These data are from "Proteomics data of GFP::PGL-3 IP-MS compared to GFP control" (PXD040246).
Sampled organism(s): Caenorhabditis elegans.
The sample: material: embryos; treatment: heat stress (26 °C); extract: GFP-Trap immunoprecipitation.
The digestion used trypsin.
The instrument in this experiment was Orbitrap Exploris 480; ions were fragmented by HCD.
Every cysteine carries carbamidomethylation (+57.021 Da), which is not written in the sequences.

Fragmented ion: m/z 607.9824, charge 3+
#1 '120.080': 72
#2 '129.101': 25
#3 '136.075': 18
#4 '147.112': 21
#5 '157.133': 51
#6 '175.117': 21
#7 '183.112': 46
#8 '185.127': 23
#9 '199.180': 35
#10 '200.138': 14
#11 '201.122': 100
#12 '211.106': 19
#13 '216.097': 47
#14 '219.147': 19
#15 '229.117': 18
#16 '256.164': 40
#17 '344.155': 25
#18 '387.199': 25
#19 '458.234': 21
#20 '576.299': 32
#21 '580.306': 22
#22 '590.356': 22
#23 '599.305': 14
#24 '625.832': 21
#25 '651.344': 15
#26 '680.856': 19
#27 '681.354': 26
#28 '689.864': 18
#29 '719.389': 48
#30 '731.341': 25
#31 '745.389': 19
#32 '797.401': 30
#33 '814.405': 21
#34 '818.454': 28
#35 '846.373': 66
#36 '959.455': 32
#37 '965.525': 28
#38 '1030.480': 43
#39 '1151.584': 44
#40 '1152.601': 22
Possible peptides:
* EVSQQVGEFVESVKEK - highly likely, 90%
Modified residues: none | Molecular formula: C79H128N20O29 | Intensity explained: 54% | Protein: Lysosome-Related Organelle protein (lro-1, Q23179) | Position in protein: 107-122 | Species: Caenorhabditis elegans | Observed mass: 1820.925 Da
Fragment matches: imm F = 120.08; y1-H2O = 129.10; y1 = 147.11; a2 = 201.12; b2-H2O = 211.11; internal-SQ = 216.10; b2 = 229.12; internal-SQQ = 344.16; y10^2+ = 576.30; y5 = 590.36; y11^2+ = 625.83; y12-H2O^2+ = 680.86; y12-NH3^2+ = 681.35; y12^2+ = 689.86; y6 = 719.39; y13-NH3^2+ = 745.39; y14^2+ = 797.40; y7 = 818.45; y8 = 965.53; y10 = 1151.58